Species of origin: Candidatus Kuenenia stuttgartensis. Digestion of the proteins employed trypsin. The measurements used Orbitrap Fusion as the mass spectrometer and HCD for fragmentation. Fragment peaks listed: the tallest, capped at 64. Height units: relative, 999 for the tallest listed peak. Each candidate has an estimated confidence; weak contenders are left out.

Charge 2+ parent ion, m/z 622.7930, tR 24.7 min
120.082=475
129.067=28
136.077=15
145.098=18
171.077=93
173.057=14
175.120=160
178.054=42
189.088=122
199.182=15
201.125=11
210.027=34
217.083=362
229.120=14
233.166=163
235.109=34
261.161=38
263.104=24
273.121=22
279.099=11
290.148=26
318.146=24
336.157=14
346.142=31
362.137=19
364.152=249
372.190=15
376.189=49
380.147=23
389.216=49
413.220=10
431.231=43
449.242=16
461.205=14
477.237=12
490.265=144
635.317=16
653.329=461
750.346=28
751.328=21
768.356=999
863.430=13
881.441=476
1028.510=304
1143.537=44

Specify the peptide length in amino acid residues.
Number of residues: 10.

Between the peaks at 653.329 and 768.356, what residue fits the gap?
The residue mass of aspartate (D) is 115.027, which matches the gap of 115.027.

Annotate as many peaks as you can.
175.120 y1+
290.148 y2+
389.216 y3+
490.265 y4+
653.329 y5+
768.356 y6+
881.441 y7+
1028.510 y8+
1143.537 y9+
217.083 b2+
364.152 b3+
477.237 b4+
273.121 y2-NH3+
372.190 y3-NH3+
635.317 y5-H2O+
750.346 y6-H2O+
751.328 y6-NH3+
863.430 y7-H2O+
346.142 b3-H2O+
189.088 a2+
336.157 a3+
449.242 a4+
201.125 int TV
229.120 int ID
233.166 int FI-CO
235.109 int DF-CO
261.161 int FI
263.104 int DF
279.099 int DY
362.137 int DYT-H2O
376.189 int DFI
380.147 int DYT
120.082 imm(F)
136.077 imm(Y)

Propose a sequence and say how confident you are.
TDFIDYTVDR, 99%

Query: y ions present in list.
y1, y2, y3, y4, y5, y6, y7, y8 and y9.

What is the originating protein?
Putative C-methyltransferase NovU (KsCSTR_34760, Q1Q6Y1, Kuenenia stuttgartiensis), residues 336 to 345.

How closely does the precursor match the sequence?
The computed m/z is 622.7933; the error is therefore -0.5 ppm.